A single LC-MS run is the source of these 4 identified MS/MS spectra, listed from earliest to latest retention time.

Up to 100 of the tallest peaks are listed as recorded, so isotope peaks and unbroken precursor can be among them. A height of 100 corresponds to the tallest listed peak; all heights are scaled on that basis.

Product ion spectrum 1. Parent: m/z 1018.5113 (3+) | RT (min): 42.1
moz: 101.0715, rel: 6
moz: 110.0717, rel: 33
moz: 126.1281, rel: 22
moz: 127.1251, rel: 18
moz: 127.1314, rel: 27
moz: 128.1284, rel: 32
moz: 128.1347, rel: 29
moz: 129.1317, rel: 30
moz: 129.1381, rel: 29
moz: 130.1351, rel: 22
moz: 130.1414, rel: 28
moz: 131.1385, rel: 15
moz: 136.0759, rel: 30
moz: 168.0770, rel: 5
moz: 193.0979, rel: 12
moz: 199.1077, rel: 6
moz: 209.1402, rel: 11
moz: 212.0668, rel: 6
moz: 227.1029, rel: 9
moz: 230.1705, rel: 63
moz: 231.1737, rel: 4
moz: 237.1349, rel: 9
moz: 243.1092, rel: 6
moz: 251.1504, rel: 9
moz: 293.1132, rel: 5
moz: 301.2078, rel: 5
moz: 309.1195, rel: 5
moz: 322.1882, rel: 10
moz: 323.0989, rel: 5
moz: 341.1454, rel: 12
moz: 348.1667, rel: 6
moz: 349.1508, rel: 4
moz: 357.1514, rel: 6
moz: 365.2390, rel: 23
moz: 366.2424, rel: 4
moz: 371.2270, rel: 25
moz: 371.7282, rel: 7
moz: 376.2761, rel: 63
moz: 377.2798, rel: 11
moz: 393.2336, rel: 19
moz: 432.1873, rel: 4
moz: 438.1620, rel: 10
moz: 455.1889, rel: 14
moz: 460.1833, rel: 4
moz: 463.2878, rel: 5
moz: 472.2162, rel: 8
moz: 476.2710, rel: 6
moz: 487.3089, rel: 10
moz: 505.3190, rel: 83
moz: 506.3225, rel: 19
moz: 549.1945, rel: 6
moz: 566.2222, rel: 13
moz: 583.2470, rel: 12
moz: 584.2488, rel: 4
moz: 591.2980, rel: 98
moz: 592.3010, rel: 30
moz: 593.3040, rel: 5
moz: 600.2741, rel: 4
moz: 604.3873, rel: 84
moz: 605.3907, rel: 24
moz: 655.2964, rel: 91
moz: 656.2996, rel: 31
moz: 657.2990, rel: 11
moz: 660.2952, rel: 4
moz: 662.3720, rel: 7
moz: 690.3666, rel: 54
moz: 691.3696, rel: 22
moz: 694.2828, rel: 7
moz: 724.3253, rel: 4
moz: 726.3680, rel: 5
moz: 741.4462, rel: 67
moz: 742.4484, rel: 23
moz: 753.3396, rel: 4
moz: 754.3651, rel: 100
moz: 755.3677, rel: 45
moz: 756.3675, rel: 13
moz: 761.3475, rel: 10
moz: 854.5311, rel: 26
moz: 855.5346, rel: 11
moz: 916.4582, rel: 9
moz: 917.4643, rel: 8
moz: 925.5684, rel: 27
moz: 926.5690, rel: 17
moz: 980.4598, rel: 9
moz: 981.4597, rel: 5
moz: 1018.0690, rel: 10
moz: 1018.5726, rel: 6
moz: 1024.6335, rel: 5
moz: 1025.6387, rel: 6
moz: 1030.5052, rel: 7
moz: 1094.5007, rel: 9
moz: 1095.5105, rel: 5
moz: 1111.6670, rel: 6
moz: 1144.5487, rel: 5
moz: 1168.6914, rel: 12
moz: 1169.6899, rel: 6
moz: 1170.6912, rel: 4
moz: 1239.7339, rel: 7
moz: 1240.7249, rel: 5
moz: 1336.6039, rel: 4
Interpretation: (tmt)-YM(ox)DVPENNQQGYEAGSVALHVEK(tmt) selected as M+1
Match probability: 0.99
Alternative assignments: none
Molecular formula: C127[13C]8H208N32[15N]2O44S
Share of listed intensity explained: 92%
Fragment assignments: 101.0715 imm Q, 110.0717 imm H, 126.1281 tag reporter, 127.1251 tag reporter, 127.1314 tag reporter, 128.1284 tag reporter, 128.1347 tag reporter, 129.1317 tag reporter, 129.1381 tag reporter, 130.1351 tag reporter, 130.1414 tag reporter, 131.1385 tag reporter, 136.0759 imm Y, 199.1077 internal PE-CO, 209.1402 internal HV-CO, 227.1029 internal PE, 230.1705 intact tag, 231.1737 intact tag M+1, 237.1349 internal HV, 243.1092 internal NQ, 251.1504 internal LH, 293.1132 internal YE, 322.1882 internal ALH, 341.1454 internal PEN, 349.1508 internal QGY, 357.1514 internal NNQ, 365.2390 a_1+, 366.2424 a_1+ M+1, 371.2270 y_4++, 371.7282 y_4++ M+1, 376.2761 y_1+, 377.2798 y_1+ M+1, 393.2336 b_1+, 455.1889 internal PENN, 463.2878 y_6++, 476.2710 b_2-CH4SO+, 487.3089 y_2-H2O+, 505.3190 y_2+, 506.3225 y_2+ M+1, 583.2470 internal PENNQ, 584.2488 internal PENNQ M+1, 591.2980 b_3-CH4SO+, 592.3010 b_3-CH4SO+ M+1, 593.3040 b_3-CH4SO+ M+2, 604.3873 y_3+, 605.3907 y_3+ M+1, 655.2964 b_3+, 656.2996 b_3+ M+1, 657.2990 b_3+ M+2, 690.3666 b_4-CH4SO+, 691.3696 b_4-CH4SO+ M+1, 726.3680 a_4+, 741.4462 y_4+, 742.4484 y_4+ M+1, 754.3651 b_4+, 755.3677 b_4+ M+1, 756.3675 b_4+ M+2, 854.5311 y_5+, 855.5346 y_5+ M+1, 916.4582 b_6-CH4SO+, 917.4643 b_6-CH4SO+ M+1, 925.5684 y_6+, 926.5690 y_6+ M+1, 980.4598 b_6+, 981.4597 b_6+ M+1, 1024.6335 y_7+, 1025.6387 y_7+ M+1, 1030.5052 b_7-CH4SO+, 1094.5007 b_7+, 1095.5105 b_7+ M+1, 1111.6670 y_8+, 1144.5487 b_8-CH4SO+, 1168.6914 y_9+, 1169.6899 y_9+ M+1, 1170.6912 y_9+ M+2, 1239.7339 y_10+, 1336.6039 b_9+

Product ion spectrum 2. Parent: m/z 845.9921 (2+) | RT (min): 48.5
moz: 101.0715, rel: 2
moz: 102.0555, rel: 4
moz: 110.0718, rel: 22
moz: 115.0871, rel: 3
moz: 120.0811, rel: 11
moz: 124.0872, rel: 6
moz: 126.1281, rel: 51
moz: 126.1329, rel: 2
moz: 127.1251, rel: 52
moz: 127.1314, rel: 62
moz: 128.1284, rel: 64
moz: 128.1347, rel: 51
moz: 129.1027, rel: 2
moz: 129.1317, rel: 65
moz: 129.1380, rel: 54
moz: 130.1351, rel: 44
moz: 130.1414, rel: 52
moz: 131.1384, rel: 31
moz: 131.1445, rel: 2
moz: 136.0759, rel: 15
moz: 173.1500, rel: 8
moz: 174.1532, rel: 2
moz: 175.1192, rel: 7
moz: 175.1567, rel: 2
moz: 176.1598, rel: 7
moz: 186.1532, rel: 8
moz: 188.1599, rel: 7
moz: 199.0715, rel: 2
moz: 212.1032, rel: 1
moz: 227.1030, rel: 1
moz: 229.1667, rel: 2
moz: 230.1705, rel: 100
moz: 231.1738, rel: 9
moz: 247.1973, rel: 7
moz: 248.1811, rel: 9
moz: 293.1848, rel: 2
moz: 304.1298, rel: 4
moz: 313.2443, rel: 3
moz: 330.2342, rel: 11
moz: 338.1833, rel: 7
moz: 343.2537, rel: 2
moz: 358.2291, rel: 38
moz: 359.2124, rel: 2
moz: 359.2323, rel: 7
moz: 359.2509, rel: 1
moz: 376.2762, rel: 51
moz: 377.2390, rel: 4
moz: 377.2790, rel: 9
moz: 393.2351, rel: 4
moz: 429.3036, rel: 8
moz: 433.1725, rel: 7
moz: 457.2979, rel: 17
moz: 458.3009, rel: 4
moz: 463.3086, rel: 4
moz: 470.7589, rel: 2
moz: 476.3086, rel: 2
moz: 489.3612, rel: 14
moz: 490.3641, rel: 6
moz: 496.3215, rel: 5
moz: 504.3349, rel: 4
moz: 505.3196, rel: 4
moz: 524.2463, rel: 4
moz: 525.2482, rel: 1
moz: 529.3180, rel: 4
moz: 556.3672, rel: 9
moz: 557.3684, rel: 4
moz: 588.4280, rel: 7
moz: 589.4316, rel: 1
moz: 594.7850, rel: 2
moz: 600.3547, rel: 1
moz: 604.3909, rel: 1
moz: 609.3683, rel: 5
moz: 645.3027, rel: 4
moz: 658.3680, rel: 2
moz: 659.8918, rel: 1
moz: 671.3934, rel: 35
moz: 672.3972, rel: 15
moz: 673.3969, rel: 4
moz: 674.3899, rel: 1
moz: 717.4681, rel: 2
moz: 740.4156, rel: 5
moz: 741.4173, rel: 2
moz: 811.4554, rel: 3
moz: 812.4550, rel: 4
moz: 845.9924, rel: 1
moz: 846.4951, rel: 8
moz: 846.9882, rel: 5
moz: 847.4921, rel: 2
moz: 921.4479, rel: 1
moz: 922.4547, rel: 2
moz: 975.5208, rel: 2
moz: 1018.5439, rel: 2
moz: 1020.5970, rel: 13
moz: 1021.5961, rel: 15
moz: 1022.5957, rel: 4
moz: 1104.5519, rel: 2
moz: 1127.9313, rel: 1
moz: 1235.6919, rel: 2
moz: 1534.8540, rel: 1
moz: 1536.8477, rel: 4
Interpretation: (tmt)-QVVDS(-h2o)AYEVIK(tmt)
Match probability: 0.85
Alternative assignments: none
Molecular formula: C72[13C]8H129N15[15N]2O22
Share of listed intensity explained: 82%
Fragment assignments: 101.0715 imm Q, 102.0555 imm E, 126.1281 tag reporter, 126.1329 tag reporter, 127.1251 tag reporter, 127.1314 tag reporter, 128.1284 tag reporter, 128.1347 tag reporter, 129.1317 tag reporter, 129.1380 tag reporter, 130.1351 tag reporter, 130.1414 tag reporter, 131.1384 tag reporter, 131.1445 tag reporter, 136.0759 imm Y, 230.1705 intact tag, 231.1738 intact tag M+1, 304.1298 internal S(-h2o)AY, 330.2342 a_1+, 358.2291 b_1+, 359.2323 b_1+ M+1, 359.2509 y_1-NH3+, 376.2762 y_1+, 377.2790 y_1+ M+1, 429.3036 a_2+, 433.1725 internal S(-h2o)AYE, 457.2979 b_2+, 458.3009 b_2+ M+1, 489.3612 y_2+, 490.3641 y_2+ M+1, 556.3672 b_3+, 557.3684 b_3+ M+1, 588.4280 y_3+, 589.4316 y_3+ M+1, 671.3934 b_4+, 672.3972 b_4+ M+1, 673.3969 b_4+ M+2, 717.4681 y_4+, 740.4156 b_5+, 741.4173 b_5+ M+1, 811.4554 b_6+, 845.9924 precursor++, 1020.5970 y_7+, 1021.5961 y_7+ M+1, 1022.5957 y_7+ M+2

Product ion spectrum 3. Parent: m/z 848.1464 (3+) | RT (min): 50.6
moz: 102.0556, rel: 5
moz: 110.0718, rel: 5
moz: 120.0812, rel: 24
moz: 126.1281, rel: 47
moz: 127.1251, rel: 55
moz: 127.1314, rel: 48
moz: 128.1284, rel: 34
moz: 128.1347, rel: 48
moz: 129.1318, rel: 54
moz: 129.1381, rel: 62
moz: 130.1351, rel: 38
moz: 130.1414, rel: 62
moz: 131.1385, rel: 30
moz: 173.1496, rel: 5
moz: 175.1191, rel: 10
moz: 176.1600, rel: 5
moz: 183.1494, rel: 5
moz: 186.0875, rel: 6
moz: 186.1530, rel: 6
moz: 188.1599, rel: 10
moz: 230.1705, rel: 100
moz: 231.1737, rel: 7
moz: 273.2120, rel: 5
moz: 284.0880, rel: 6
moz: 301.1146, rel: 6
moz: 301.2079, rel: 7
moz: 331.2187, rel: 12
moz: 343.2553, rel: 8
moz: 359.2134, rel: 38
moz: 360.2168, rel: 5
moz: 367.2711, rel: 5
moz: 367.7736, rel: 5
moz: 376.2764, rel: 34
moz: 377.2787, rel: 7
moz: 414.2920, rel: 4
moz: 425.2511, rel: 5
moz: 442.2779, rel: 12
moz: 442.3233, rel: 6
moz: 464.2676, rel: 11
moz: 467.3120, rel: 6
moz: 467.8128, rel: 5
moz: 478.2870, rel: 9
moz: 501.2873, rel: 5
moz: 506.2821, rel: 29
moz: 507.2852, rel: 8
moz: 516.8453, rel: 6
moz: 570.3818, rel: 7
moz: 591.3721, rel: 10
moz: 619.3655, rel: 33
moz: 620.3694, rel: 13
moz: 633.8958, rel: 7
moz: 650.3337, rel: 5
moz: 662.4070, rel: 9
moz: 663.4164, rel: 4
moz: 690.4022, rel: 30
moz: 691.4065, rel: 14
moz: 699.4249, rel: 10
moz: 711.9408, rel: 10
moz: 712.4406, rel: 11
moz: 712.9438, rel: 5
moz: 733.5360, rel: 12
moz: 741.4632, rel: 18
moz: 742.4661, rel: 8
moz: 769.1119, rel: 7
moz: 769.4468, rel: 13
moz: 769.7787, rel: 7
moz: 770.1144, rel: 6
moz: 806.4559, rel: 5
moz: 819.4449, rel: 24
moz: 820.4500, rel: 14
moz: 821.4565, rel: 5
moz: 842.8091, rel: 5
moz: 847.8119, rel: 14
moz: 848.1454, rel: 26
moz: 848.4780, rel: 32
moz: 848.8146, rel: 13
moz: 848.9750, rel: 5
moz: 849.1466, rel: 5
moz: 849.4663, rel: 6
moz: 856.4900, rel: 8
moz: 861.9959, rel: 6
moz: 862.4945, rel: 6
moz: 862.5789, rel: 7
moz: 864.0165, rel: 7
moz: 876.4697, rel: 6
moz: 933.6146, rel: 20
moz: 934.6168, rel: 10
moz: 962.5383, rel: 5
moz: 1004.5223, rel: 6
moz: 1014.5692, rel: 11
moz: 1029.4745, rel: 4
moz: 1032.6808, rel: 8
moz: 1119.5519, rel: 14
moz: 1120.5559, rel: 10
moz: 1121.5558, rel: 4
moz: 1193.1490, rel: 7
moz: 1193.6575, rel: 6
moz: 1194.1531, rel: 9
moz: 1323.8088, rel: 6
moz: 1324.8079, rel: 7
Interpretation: (tmt)-EFLAEGQDVGSFVAEK(tmt)K(tmt) selected as M+1
Match probability: 0.99
Alternative assignments: none
Molecular formula: C107[13C]12H188N23[15N]3O34
Share of listed intensity explained: 81%
Fragment assignments: 102.0556 imm E, 120.0812 imm F, 126.1281 tag reporter, 127.1251 tag reporter, 127.1314 tag reporter, 128.1284 tag reporter, 128.1347 tag reporter, 129.1318 tag reporter, 129.1381 tag reporter, 130.1351 tag reporter, 130.1414 tag reporter, 131.1385 tag reporter, 186.0875 internal GQ, 230.1705 intact tag, 231.1737 intact tag M+1, 301.1146 internal GQD, 331.2187 a_1+, 359.2134 b_1+, 360.2168 b_1+ M+1, 367.2711 y_2++, 367.7736 y_2++ M+1, 376.2764 y_1+, 377.2787 y_1+ M+1, 467.3120 y_4++, 467.8128 y_4++ M+1, 478.2870 a_2+, 506.2821 b_2+, 507.2852 b_2+ M+1, 516.8453 y_5++, 591.3721 a_3+, 619.3655 b_3+, 620.3694 b_3+ M+1, 633.8958 y_7++, 662.4070 y_8++, 690.4022 b_4+, 691.4065 b_4+ M+1, 711.9408 y_9++, 712.4406 y_9++ M+1, 712.9438 y_9++ M+2, 733.5360 y_2+, 769.4468 y_10++, 819.4449 b_5+, 820.4500 b_5+ M+1, 821.4565 b_5+ M+2, 847.8119 precursor+++, 848.1454 precursor+++ M+1, 848.4780 a_6+, 861.9959 y_12++, 862.4945 y_12++ M+1, 862.5789 y_3+, 876.4697 b_6+, 933.6146 y_4+, 934.6168 y_4+ M+1, 1004.5223 b_7+, 1032.6808 y_5+, 1119.5519 b_8+, 1120.5559 b_8+ M+1, 1121.5558 b_8+ M+2, 1323.8088 y_8+, 1324.8079 y_8+ M+1

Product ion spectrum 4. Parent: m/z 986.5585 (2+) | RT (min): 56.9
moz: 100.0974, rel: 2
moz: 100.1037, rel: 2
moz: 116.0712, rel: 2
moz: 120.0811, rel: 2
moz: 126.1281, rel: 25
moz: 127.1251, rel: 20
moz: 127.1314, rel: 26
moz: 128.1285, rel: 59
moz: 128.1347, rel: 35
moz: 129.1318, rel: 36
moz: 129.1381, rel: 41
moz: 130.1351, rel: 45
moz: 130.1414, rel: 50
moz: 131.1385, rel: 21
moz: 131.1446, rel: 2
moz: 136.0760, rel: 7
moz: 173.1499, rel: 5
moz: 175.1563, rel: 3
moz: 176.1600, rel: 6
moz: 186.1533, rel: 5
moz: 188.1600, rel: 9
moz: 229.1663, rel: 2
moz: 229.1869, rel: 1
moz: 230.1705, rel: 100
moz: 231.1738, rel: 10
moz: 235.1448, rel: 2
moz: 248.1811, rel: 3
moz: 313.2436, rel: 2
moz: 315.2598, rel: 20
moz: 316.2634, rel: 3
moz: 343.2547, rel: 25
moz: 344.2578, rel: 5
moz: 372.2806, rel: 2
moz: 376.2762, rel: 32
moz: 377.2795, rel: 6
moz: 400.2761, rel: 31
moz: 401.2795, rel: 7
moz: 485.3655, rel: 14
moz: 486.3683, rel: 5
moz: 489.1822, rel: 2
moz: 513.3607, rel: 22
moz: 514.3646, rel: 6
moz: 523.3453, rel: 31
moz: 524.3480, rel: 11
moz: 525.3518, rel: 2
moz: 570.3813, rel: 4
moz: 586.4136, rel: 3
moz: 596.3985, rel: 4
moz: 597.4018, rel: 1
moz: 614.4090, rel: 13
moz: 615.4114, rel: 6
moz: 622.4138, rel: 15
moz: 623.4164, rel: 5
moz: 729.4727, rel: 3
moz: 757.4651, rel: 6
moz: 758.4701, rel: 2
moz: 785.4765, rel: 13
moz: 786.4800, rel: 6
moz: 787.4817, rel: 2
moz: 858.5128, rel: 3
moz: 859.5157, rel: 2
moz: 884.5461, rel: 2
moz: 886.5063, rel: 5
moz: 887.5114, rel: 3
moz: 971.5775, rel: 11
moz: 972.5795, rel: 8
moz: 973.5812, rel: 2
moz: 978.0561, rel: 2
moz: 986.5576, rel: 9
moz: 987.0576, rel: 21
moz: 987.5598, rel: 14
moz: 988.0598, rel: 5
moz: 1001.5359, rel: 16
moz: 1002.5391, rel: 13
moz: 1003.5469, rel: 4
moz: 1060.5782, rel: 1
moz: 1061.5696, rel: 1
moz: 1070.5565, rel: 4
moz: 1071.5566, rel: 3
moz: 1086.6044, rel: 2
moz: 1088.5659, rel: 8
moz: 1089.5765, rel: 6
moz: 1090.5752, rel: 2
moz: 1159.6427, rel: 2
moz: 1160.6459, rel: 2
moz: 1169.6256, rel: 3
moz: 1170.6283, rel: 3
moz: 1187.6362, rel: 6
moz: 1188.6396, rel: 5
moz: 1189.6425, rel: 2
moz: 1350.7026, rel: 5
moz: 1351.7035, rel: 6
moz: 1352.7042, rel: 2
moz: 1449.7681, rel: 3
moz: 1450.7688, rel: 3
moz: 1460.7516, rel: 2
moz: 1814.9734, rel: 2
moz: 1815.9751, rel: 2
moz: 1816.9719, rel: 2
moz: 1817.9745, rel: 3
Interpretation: (tmt)-LGLTE(me)EDSVYVFK(tmt)
Match probability: 0.90
Alternative assignments: none
Molecular formula: C86[13C]8H148N16[15N]2O27
Share of listed intensity explained: 90%
Fragment assignments: 120.0811 imm F, 126.1281 tag reporter, 127.1251 tag reporter, 127.1314 tag reporter, 128.1285 tag reporter, 128.1347 tag reporter, 129.1318 tag reporter, 129.1381 tag reporter, 130.1351 tag reporter, 130.1414 tag reporter, 131.1385 tag reporter, 131.1446 tag reporter, 136.0760 imm Y, 230.1705 intact tag, 231.1738 intact tag M+1, 315.2598 a_1+, 316.2634 a_1+ M+1, 343.2547 b_1+, 344.2578 b_1+ M+1, 372.2806 a_2+, 376.2762 y_1+, 377.2795 y_1+ M+1, 400.2761 b_2+, 401.2795 b_2+ M+1, 485.3655 a_3+, 486.3683 a_3+ M+1, 489.1822 internal TE(me)ED, 513.3607 b_3+, 514.3646 b_3+ M+1, 523.3453 y_2+, 524.3480 y_2+ M+1, 525.3518 y_2+ M+2, 586.4136 a_4+, 596.3985 b_4-H2O+, 597.4018 b_4-H2O+ M+1, 614.4090 b_4+, 615.4114 b_4+ M+1, 622.4138 y_3+, 623.4164 y_3+ M+1, 729.4727 a_5+, 757.4651 b_5+, 758.4701 b_5+ M+1, 785.4765 y_4+, 786.4800 y_4+ M+1, 787.4817 y_4+ M+2, 858.5128 a_6+, 859.5157 a_6+ M+1, 884.5461 y_5+, 886.5063 b_6+, 887.5114 b_6+ M+1, 971.5775 y_6+, 972.5795 y_6+ M+1, 973.5812 y_6+ M+2, 986.5576 precursor++, 1001.5359 b_7+, 1002.5391 b_7+ M+1, 1003.5469 b_7+ M+2, 1060.5782 a_8+, 1070.5565 b_8-H2O+, 1071.5566 b_8-H2O+ M+1, 1086.6044 y_7+, 1088.5659 b_8+, 1089.5765 b_8+ M+1, 1090.5752 b_8+ M+2, 1159.6427 a_9+, 1160.6459 a_9+ M+1, 1169.6256 b_9-H2O+, 1170.6283 b_9-H2O+ M+1, 1187.6362 b_9+, 1188.6396 b_9+ M+1, 1189.6425 b_9+ M+2, 1350.7026 b_10+, 1351.7035 b_10+ M+1, 1352.7042 b_10+ M+2, 1449.7681 b_11+, 1450.7688 b_11+ M+1

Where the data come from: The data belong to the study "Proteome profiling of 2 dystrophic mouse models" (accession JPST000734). This sample is of Mus musculus origin. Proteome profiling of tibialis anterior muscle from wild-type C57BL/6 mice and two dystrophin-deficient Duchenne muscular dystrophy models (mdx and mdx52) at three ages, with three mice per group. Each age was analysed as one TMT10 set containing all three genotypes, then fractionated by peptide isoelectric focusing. Recorded for this sample: strain: C57BL/6 background; material: tibialis anterior muscle; health: mixed: healthy and Duchenne muscular dystrophy models; multiplexed genotypes: wild type, mdx, mdx52 (3 mice each); fraction: IEF fraction 41. The peptides result from digestion with trypsin. For these measurements the instrument was Q Exactive and fragmentation was done by HCD.